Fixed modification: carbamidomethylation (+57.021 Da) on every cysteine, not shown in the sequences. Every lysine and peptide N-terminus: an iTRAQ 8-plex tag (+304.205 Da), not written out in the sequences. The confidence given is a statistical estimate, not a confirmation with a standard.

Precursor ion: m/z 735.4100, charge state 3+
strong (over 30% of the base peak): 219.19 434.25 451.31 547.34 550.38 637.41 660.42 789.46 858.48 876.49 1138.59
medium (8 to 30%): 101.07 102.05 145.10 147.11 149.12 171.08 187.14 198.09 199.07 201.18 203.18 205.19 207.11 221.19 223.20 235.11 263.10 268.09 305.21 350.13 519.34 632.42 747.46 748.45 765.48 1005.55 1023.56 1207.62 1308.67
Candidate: ELLESFDSTLQSVK
Confidence in the match: near certain
Close rivals: none
PTMs: only the fixed ones
Theoretical neutral mass: 2203.2197 Da
Precursor mass error: -5.2 ppm
Share of listed intensity explained: 75%
Cleavages seen: 11 of 13
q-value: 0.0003
Residues the ladder does not order: S8-L10
Ion assignments: 451.31 [y1], 550.38 [y2], 637.41 [y3], 765.48 [y4], 434.25 [b1], 547.34 [b2], 660.42 [b3], 789.46 [b4], 876.49 [b5], 1023.56 [b6], 1138.59 [b7], 747.46 [y4-18], 748.45 [y4-17], 858.48 [b5-18], 1005.55 [b6-18], 519.34 [a2], 632.42 [a3], 207.11 [internal-SF-28], 235.11 [internal-SF], 263.10 [internal-FD], 350.13 [internal-SFD], 101.07 [imm. Q], 102.05 [imm. E], 305.21 [intact tag]

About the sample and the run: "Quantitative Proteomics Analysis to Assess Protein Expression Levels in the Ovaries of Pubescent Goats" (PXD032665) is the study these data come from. The sample derives from Capra hircus. The sample: strain: Anhui white goat; material: ovary; itraq mix: prepubertal and pubertal ovaries. enzyme=trypsin. Mass spectrometer: Q Exactive HF.